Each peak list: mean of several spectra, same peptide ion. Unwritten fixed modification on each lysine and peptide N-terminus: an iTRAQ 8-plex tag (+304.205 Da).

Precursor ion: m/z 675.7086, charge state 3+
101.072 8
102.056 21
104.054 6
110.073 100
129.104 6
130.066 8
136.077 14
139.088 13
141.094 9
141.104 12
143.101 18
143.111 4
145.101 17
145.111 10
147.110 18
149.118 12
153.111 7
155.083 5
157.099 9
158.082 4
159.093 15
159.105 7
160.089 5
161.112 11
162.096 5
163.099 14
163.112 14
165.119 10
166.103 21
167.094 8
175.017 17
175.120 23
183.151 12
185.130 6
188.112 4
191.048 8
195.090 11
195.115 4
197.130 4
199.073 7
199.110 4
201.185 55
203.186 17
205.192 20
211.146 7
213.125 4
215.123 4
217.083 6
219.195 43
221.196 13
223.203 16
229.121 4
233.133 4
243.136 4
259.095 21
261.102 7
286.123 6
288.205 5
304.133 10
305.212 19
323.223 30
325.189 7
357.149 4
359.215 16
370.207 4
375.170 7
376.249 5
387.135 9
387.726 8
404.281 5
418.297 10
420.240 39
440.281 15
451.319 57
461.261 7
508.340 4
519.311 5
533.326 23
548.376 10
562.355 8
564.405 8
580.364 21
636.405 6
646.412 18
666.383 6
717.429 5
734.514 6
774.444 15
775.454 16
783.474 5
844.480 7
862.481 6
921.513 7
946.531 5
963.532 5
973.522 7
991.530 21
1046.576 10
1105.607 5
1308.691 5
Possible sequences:
1) DLIESELFGHEK [high, 99%]
Modifications: only the fixed ones
Calculated monoisotopic mass: 2024.1040 Da
Backbone bonds with an ion: 11 of 11
Protein match: DNA-binding transcriptional regulator NtrC (glnG, P0AFB8)
Residues whose order the peaks leave open: none
Peaks accounted for:
- immonium E, 102.056
- immonium H, 110.073
- intact tag, 305.212
- y3²⁺, 359.215
- y4²⁺, 387.726
- b1, 420.240
- y1, 451.319
- y5²⁺, 461.261
- b2, 533.326
- y2-H2O, 562.355
- y2, 580.364
- b3, 646.412
- y3, 717.429
- y4, 774.444
- b4, 775.454
- b5-H2O, 844.480
- b5, 862.481
- y5, 921.513
- a6, 963.532
- b6-H2O, 973.522
- b6, 991.530
- b9, 1308.691

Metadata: Sampled organism(s): Escherichia coli. Fragmentation type: HCD.